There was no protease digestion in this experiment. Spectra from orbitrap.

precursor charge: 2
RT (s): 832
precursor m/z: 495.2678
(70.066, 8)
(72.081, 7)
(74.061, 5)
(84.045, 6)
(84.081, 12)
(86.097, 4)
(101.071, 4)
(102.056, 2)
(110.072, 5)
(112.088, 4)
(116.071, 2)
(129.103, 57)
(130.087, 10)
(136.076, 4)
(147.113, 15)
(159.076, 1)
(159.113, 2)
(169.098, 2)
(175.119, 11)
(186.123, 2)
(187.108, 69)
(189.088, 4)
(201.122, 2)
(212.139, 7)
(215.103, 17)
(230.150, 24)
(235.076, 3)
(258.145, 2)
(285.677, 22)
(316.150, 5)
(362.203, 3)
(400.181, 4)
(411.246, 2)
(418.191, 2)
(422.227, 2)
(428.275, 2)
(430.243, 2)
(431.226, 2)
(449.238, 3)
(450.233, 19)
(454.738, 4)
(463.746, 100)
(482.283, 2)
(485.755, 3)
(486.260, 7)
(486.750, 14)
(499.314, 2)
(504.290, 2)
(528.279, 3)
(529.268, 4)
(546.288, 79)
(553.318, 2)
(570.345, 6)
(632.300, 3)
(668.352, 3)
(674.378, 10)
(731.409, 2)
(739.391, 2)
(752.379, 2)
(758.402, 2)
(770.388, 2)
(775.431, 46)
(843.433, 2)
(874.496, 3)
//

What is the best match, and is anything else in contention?
DVTKPSSQK
Est. probability: 99%

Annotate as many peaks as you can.
70.066 immonium P
72.081 immonium V
74.061 immonium T
84.045 immonium Q-NH3
84.081 immonium K-NH3
101.071 immonium Q
129.103 y1-H2O
130.087 y1-NH3
147.113 y1
187.108 a2
201.122 VT internal
212.139 TK-H2O internal
215.103 b2
230.150 TK internal
258.145 y2-NH3
316.150 b3
362.203 y3
400.181 PSSQ internal
431.226 y4-H2O
449.238 y4
486.260 precursor-H2O++
486.750 precursor-NH3++
528.279 y5-H2O
529.268 y5-NH3
546.288 y5
674.378 y6
758.402 y7-NH3
775.431 y7
874.496 y8

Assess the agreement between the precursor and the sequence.
Referenced to the computed m/z of 495.2667, the error is +2.1 ppm.

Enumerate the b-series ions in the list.
b2 and b3.

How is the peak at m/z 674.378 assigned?
It is y6 at m/z 674.378: the last 6 residues (KPSSQK), charge 1+.